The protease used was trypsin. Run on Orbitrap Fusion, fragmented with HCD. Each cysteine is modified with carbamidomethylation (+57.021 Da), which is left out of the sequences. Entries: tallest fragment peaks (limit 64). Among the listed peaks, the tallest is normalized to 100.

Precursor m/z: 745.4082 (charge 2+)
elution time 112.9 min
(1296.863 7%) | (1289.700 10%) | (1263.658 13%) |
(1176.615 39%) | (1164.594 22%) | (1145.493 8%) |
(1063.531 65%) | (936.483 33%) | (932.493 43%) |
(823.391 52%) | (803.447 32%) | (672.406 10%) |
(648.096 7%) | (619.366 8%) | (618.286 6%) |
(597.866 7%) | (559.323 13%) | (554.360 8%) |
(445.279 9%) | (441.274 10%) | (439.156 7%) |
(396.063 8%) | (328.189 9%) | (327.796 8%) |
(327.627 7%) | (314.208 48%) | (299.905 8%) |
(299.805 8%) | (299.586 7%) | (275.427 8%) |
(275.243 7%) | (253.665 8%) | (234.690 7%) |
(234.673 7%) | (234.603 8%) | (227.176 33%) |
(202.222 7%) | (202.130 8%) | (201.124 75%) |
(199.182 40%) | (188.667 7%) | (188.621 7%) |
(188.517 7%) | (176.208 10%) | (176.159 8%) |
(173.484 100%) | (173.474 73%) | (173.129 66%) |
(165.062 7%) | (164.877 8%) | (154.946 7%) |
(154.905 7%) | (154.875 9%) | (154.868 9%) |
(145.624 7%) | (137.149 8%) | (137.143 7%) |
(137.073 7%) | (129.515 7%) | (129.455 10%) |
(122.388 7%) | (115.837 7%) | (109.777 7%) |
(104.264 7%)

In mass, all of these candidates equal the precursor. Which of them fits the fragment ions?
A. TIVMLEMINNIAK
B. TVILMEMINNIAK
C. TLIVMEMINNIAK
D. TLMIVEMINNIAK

Choice B (TVILMEMINNIAK). Matched b and y ions: 7 for A, 10 for B, 6 for C and 5 for D.

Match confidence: secure, 99%
Assigned peaks: {"201.124": "b2", "173.129": "a2", "1063.531": "y9", "314.208": "b3", "932.493": "y8", "1176.615": "y10", "803.447": "y7", "559.323": "y5", "672.406": "y6", "1289.700": "y11", "445.279": "y4", "202.130": "b2 iso1"}
Likely interfering peptide: LIVDLIYEGGLER/2 at m/z 745.42, with b2 227.176, b4 441.274, b5 554.360, y8 936.483, y10 1164.594, y11 1263.658